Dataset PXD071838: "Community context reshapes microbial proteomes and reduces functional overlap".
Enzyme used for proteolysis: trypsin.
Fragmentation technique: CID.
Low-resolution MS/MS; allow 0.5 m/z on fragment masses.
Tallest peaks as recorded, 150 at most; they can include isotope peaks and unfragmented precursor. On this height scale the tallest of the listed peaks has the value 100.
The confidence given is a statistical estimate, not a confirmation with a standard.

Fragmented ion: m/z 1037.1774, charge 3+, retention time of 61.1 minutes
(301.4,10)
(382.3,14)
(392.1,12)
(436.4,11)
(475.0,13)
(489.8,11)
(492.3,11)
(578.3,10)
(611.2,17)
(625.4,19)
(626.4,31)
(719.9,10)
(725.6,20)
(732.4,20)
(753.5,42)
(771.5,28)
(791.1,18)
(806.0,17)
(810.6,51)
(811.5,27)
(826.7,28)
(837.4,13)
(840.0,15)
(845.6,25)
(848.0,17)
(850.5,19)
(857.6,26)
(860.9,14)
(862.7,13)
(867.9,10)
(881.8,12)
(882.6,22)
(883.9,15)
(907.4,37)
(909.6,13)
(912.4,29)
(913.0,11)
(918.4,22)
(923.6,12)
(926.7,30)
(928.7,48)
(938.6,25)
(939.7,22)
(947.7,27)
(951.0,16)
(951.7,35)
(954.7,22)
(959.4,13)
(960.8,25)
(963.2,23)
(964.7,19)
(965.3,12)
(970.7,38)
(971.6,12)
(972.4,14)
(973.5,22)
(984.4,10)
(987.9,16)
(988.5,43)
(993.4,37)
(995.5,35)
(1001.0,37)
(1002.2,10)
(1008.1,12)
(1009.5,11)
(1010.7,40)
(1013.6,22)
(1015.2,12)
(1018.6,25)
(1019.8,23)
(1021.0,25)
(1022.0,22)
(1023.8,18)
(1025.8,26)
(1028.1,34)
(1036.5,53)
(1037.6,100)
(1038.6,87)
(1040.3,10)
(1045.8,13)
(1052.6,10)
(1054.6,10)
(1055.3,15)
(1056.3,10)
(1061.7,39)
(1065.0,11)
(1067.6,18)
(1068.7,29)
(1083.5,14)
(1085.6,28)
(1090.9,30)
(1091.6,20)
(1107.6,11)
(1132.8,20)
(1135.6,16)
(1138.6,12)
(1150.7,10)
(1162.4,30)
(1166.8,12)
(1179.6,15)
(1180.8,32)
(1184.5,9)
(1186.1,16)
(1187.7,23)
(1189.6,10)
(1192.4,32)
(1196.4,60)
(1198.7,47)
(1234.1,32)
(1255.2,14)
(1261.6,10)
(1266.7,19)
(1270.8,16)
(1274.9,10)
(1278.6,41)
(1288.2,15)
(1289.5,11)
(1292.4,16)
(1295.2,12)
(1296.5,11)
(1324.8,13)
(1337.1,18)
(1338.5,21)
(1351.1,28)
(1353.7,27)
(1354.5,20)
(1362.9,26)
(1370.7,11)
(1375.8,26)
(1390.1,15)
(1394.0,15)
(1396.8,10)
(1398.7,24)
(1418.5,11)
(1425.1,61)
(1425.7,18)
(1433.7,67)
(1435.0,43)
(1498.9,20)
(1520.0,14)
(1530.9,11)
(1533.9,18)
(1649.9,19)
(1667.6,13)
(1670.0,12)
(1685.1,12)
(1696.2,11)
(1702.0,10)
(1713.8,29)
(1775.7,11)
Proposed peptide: MKNYTITVN[Deamidated]GNVYDVTVEEGAGGAAPAAAPK
Posterior probability: 0.55
Other possibilities: MKN[Deamidated]YTITVNGNVYDVTVEEGAGGAAPAAAPK [0.20]; MKNYTITVNGN[Deamidated]VYDVTVEEGAGGAAPAAAPK [0.15]
From protein: Biotin-requiring enzyme (SAMN02745229_02301, A0A1M5ZIS0); Position in protein: 1-31; Organism: Butyrivibrio fibrisolvens
Assignments (best match):
ion	m/z
y7	625.4
y9	753.5
y18^2	806.0
y10	810.6
y10+i	811.5
b15^2	857.6
y12	938.6
b8	951.7
y13	1067.6
b21^2	1150.7
b25^2	1278.6
b27^2	1362.9
y16	1396.8
y29^2	1425.7
b29^2	1433.7